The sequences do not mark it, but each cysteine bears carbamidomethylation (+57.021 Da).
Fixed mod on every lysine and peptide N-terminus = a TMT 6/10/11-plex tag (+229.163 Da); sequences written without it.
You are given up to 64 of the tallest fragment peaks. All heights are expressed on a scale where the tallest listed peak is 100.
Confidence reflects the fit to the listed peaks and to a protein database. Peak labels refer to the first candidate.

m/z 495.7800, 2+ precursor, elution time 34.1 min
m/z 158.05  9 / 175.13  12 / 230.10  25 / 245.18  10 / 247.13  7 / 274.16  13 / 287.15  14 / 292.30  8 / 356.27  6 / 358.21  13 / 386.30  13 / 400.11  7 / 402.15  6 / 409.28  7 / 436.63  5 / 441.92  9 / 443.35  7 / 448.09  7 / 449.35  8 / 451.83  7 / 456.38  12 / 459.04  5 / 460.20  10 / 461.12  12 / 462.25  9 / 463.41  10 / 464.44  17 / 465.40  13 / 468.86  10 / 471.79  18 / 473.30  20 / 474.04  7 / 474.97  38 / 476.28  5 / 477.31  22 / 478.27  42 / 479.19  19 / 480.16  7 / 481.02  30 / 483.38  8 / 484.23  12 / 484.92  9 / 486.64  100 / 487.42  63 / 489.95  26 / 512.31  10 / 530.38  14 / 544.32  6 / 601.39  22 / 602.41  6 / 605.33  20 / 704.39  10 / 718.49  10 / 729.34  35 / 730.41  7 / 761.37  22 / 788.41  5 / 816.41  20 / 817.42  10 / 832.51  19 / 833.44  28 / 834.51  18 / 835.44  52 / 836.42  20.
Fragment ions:
175.13 y1
245.18 y2-NH3
287.15 b1
358.21 a2
386.30 b2
443.35 b3
486.64 p-H2O 2+
512.31 b4-H2O
530.38 b4
601.39 b5
602.41 b5 isotope
605.33 y6
704.39 y7
729.34 b6
730.41 b6 isotope
788.41 a7
816.41 b7
817.42 b7 isotope
Possible identities:
1. GVGSAQSR (0.99)
Chemical formula: C37[13C]4H72N13[15N]O14; Theoretical neutral mass: 989.5457 Da; Precursor mass error: -0.3 ppm; Intensity explained: 31%; Cleavages seen: 7 of 7; Species: Homo sapiens; Neutral mass: 989.545 Da; Order not fixed by the main ion series: none

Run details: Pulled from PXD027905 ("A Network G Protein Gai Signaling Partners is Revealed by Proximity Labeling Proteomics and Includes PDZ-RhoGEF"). Source species: Homo sapiens. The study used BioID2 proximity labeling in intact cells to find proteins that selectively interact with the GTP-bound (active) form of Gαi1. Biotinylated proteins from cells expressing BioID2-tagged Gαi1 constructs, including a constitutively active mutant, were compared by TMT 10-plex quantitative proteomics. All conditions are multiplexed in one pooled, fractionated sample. Digestion: trypsin. Tandem mass spectra were obtained on Orbitrap Fusion by means of CID fragmentation. Fragment m/z values are accurate only to about 0.5.